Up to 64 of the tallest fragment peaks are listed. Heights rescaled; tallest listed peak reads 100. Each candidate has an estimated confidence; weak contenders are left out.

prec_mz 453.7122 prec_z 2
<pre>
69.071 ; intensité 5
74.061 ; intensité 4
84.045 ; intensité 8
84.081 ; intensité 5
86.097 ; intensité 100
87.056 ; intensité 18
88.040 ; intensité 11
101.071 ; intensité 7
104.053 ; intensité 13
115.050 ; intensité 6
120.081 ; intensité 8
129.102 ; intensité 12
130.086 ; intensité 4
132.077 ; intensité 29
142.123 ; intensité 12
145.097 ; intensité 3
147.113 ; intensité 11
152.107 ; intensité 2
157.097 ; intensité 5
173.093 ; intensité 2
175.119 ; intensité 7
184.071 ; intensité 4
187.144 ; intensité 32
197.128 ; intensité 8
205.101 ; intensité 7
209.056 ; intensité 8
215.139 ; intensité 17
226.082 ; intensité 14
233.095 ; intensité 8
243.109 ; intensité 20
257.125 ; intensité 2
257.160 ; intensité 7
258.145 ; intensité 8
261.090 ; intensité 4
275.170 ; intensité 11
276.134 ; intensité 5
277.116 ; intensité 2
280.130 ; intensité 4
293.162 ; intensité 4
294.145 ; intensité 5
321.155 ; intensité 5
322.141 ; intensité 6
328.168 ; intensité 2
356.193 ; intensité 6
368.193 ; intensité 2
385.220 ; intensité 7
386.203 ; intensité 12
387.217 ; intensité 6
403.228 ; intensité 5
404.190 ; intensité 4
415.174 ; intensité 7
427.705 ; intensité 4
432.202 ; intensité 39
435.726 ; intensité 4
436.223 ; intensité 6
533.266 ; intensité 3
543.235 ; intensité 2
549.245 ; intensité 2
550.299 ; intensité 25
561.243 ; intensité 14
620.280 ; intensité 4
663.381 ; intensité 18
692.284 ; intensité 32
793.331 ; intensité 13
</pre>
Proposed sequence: ITMEPC[+57.0215]R [99%]
Mods: carbamidomethylation on C6; Chemical formula: C36H63N11O12S2; Intensity explained: 47%; Bonds covered: 5 of 6; Source protein: Protein smoothened (smo, P91682); Protein's organism: Drosophila melanogaster; Observed mass: 905.410 Da; Stretches of unproven order: P5-C6
Interpreted peaks: 175.119 -> y1 | 432.202 -> y3 | 561.243 -> y4 | 692.284 -> y5 | 793.331 -> y6 | 215.139 -> b2 | 415.174 -> y3-NH3 | 543.235 -> y4-H2O | 197.128 -> b2-H2O | 328.168 -> b3-H2O | 187.144 -> a2 | 205.101 -> int TM-CO | 233.095 -> int TM | 261.090 -> int ME | 74.061 -> immonium T | 84.045 -> immonium E-H2O | 86.097 -> immonium L/I | 104.053 -> immonium M
Further peaks fit a co-eluting peptide: NQLFQQK (2+, m/z 453.25): 147.113 -> y1 | 243.109 -> b2 | 275.170 -> y2 | 356.193 -> b3 | 403.228 -> y3 | 550.299 -> y4 | 663.381 -> y5

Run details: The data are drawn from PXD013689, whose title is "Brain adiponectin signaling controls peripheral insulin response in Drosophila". Material from Drosophila melanogaster was analysed. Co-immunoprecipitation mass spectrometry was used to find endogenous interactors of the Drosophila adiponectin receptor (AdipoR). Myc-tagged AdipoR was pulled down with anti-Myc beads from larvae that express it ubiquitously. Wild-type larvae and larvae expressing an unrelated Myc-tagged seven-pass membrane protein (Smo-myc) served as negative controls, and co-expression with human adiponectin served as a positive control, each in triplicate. Sample conditions: material: whole larvae lysate; extract: anti-Myc immunoprecipitation. Peptides were produced with trypsin as the protease. Which instrument? Q Exactive.